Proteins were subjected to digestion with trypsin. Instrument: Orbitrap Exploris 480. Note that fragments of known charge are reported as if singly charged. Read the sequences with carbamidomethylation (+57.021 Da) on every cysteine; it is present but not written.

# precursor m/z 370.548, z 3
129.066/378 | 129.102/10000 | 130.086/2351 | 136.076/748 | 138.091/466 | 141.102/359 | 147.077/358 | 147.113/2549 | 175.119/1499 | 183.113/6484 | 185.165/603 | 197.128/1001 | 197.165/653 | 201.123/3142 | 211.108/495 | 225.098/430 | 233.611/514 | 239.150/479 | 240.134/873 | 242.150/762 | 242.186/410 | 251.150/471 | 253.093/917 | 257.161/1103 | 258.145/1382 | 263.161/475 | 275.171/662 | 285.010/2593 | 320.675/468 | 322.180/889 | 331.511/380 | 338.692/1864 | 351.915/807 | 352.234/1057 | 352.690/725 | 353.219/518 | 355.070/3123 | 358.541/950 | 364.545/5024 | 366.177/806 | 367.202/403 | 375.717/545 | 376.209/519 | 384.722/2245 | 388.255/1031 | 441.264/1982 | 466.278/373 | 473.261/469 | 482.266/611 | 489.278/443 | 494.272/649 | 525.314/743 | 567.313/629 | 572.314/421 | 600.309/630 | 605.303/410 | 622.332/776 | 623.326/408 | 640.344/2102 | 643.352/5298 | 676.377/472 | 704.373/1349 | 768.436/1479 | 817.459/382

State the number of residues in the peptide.
Its length is 9 residues.

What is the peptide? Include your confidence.
EVIKDHLQK (almost certain, 99%)

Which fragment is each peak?
129.10: y1-H2O | 364.55: prec-H2O+++ | 201.12: a2 | 147.11: y1 | 130.09: y1-NH3 | 384.72: y6++ | 640.34: y5 | 441.26: y7++ | 768.44: y6 | 258.15: y2-NH3 | 704.37: b6-H2O | 257.16: y2-H2O | 388.26: y3 | 366.18: internal-DHL | 622.33: y5-H2O | 525.31: y4 | 352.69: b6-H2O++ | 275.17: y2 | 494.27: internal-IKDH | 567.31: b5-H2O | 482.27: b8++ | 375.72: y6-H2O++ | 376.21: y6-NH3++ | 211.11: b2-H2O | 263.16: y4++ | 473.26: b8-H2O++ | 320.68: y5++ | 138.09: y2++ | 817.46: b7-H2O

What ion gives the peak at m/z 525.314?
Ion y4 is the peak at m/z 525.314: the last 4 residues (HLQK), charge 1+.

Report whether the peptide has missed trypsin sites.
After K4; 1 in total.

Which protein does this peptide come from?
Serine-protein kinase ATM (ATM, Q13315), residues 394 to 402.